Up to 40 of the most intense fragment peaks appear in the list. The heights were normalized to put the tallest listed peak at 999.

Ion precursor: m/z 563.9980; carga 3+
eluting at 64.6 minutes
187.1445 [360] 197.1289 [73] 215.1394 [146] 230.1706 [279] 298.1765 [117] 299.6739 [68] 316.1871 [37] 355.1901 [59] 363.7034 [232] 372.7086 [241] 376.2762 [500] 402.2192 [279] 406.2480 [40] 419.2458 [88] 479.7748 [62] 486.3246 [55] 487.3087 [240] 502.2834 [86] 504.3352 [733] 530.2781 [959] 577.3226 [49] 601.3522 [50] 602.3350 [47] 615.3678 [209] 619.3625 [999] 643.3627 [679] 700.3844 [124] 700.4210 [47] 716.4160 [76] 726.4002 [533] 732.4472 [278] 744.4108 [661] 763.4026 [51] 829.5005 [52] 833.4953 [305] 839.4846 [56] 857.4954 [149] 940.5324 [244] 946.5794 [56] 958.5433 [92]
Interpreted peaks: 376.2762 (y1), 504.3352 (y2), 619.3625 (y3), 732.4472 (y4), 833.4953 (y5), 946.5794 (y6), 402.2192 (b2), 530.2781 (b3), 643.3627 (b4), 744.4108 (b5), 857.4954 (b6), 958.5433 (b7), 486.3246 (y2-H2O), 487.3087 (y2-NH3), 601.3522 (y3-H2O), 602.3350 (y3-NH3), 726.4002 (b5-H2O), 839.4846 (b6-H2O), 940.5324 (b7-H2O), 502.2834 (a3), 615.3678 (a4), 716.4160 (a5), 829.5005 (a6), 187.1445 (internal-IT-CO), 197.1289 (internal-IT-H2O), 215.1394 (internal-IT), 298.1765 (internal-TIT-H2O), 316.1871 (internal-TIT), 230.1706 (intact tag)
Putative peptide: [+229.1629]-GDQITITIDQK[+229.1629] - 99%
Modified residues: a TMT 6/10/11-plex tag on the N-terminus and a TMT 6/10/11-plex tag on K11
Molecular formula: C68[13C]8H130N16[15N]2O24
Calculated monoisotopic mass: 1688.9714 Da
Mass error: +0.4 ppm
Backbone bonds with an ion: 9 of 10
Observed mass: 1688.972 Da
Residues the ladder does not order: G1-D2

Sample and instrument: Species sampled: Drosophila melanogaster. Experimental condition: run type: fraction series; strain: w1118; material: thorax (skeletal muscle), male; mixed conditions: age 1 week and 8 weeks; fraction: 15. The sample was digested using trypsin. Instrument used: Orbitrap Fusion. Fragmentation used: HCD.